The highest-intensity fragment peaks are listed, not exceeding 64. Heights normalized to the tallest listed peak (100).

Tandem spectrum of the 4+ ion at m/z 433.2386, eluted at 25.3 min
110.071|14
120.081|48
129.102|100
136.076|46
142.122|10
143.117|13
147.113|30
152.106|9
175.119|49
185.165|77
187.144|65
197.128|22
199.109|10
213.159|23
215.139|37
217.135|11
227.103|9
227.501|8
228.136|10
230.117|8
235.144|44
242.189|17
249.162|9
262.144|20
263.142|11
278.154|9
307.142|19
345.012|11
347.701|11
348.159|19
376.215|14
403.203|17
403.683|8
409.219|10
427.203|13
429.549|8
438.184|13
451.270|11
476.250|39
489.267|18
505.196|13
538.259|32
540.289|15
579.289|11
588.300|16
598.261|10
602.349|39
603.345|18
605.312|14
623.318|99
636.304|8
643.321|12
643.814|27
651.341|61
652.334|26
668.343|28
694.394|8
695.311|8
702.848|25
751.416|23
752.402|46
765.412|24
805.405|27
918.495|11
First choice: LVLTQEQLHQLHDR (near certain, 99%)
PTMs: none; Formula: C75H124N24O23; Calculated monoisotopic mass: 1728.9271 Da; Bonds covered: 10 of 13; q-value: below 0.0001; From protein: Dynactin subunit 1 (DCTN1, A0A3Q1LJA4); Species: Bos taurus; Observed mass: 1728.925 Da
Peak assignments: 185.165 (a_2), 175.119 (y_1), 668.343 (y_5), 805.405 (y_6), 643.814 (y_10-NH3(2+)), 652.334 (y_10(2+)), 702.848 (y_11(2+)), 213.159 (b_2), 403.203 (y_6(2+)), 588.300 (y_9(2+)), 540.289 (y_4), 110.071 (H immonium), 427.203 (y_3), 643.321 (y_10-H2O(2+)), 918.495 (y_7), 579.289 (y_9-H2O(2+))

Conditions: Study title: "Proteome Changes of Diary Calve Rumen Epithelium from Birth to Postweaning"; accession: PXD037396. The sample was prepared from Bos taurus. The enzyme used for digestion was trypsin. Tandem mass spectra were obtained on Q Exactive HF by means of HCD fragmentation.